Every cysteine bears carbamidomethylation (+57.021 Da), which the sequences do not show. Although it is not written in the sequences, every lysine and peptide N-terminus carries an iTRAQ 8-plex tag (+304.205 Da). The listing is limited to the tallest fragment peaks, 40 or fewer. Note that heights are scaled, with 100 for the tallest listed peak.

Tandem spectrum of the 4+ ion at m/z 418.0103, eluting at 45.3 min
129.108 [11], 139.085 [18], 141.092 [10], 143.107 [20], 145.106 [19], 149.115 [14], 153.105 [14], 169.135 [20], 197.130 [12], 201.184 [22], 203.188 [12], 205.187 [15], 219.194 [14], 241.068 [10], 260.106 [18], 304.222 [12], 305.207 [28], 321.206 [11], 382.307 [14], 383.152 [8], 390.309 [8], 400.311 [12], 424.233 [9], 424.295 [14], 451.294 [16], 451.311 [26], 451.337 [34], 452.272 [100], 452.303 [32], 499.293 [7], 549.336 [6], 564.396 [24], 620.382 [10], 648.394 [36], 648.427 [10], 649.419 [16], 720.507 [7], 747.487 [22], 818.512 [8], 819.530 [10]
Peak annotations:
y1	451.311
y2	564.396
b1	452.272
b2	549.336
b3	648.394
b5	818.512
cleaved tag	305.207
Candidate sequences:
  FPVVAMGVLK [good, 90%]
Mods: only the fixed ones
Molecular formula: C65[13C]14H133N17[15N]2O17S
Monoisotopic mass: 1668.0258 Da
Precursor error: -8.2 ppm
Matched intensity: 32%

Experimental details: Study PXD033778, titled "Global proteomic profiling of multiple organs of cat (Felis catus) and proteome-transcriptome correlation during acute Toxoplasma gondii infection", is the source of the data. The biological material was derived from Felis catus. Recorded for this sample: time: 7 days post-infection. The digesting enzyme was trypsin. The instrument was TripleTOF 5600.